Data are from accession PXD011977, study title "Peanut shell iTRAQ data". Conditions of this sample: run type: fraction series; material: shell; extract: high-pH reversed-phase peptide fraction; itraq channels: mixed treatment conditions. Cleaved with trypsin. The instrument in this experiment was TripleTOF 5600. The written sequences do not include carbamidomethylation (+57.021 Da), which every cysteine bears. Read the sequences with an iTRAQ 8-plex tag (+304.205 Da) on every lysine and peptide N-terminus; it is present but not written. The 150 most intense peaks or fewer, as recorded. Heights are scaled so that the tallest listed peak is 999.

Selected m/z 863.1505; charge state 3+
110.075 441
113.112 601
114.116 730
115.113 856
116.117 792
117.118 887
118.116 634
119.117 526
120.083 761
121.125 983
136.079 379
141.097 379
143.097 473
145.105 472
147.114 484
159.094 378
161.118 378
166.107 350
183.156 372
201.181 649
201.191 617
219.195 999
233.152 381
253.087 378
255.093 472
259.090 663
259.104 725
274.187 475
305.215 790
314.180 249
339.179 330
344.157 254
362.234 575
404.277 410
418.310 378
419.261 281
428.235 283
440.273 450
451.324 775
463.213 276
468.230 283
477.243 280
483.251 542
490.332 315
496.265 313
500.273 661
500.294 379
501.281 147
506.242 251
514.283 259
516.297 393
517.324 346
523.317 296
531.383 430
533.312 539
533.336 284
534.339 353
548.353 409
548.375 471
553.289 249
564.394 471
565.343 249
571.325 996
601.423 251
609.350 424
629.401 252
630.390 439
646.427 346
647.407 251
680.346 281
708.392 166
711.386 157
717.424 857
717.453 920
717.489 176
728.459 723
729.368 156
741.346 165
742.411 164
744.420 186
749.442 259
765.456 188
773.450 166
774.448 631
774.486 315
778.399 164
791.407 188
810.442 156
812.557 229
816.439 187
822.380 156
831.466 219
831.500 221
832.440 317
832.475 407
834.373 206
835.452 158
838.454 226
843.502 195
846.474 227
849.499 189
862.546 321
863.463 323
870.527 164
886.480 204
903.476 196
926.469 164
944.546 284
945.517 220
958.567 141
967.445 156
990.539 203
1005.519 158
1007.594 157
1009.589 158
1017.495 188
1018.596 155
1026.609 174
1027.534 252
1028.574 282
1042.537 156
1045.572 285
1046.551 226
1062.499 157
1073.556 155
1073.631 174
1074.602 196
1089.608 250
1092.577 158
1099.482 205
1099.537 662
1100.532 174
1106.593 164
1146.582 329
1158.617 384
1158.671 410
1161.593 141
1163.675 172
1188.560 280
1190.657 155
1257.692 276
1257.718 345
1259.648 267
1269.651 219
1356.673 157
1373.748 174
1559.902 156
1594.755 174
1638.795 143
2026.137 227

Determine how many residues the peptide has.
Peptide length = 22 residues.

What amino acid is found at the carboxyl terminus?
R, arginine.

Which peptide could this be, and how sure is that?
VEIAGPSSLVAADEIFLAPEVR
Est. probability: 0.99

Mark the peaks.
274.187 y2, 500.273 y4, 571.325 y5, 831.466 y7, 944.546 y8, 1259.648 y11, 1092.577 y21++, 404.277 b1, 533.312 b2, 717.453 b4, 774.448 b5, 1045.572 b8, 1158.671 b9, 1257.718 b10, 483.251 y4-NH3, 113.112 tag reporter, 114.116 tag reporter, 115.113 tag reporter, 116.117 tag reporter, 117.118 tag reporter, 118.116 tag reporter, 119.117 tag reporter, 501.281 y4 iso1